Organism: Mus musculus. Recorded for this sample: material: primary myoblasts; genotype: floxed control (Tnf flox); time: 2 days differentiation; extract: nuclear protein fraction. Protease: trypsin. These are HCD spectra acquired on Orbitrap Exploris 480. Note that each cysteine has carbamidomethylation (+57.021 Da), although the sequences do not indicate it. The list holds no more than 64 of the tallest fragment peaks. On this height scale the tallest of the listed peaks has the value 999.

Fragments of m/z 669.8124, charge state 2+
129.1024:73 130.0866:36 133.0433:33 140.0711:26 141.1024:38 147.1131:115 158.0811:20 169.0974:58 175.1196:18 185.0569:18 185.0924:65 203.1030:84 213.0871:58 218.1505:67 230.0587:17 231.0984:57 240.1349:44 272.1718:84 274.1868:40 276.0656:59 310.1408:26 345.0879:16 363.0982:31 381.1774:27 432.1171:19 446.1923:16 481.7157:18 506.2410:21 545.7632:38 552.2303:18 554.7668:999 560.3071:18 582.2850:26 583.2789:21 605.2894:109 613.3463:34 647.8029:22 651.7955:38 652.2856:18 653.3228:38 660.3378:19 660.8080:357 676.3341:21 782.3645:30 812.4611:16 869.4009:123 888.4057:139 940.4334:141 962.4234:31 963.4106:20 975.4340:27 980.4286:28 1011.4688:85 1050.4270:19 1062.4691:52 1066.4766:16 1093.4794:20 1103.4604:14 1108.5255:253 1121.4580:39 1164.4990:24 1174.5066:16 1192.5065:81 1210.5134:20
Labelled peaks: y1-H2O (129.10), y1-NH3 (130.09), int PA-CO (141.10), y1 (147.11), int PA (169.10), int PS (185.09), a2 (203.10), b2-H2O (213.09), y2 (218.15), b2 (231.10), int PAA (240.13), b3-H2O (310.14), b4-H2O (381.18), y11^2+ (506.24), y12-H2O^2+ (545.76), y12^2+ (554.77), y6 (560.31), y13^2+ (605.29), precursor-H2O^2+ (660.81), y8 (782.36), y9 (869.40), y10 (940.43), b10 (963.41), y11 (1011.47), b11 (1050.43), a12 (1093.48), b12-H2O (1103.46), y12 (1108.53), b12 (1121.46), b13-H2O (1174.51), b13 (1192.51)
Candidates, best first: {"ETPAASEAPSSAAK plus a sodium ion in place of a proton (+21.982 Da), site not determined": "fairly high"}
Protein match: Brain acid soluble protein 1 (Basp1, Q91XV3)
Residues: 182-195
Organism: Mus musculus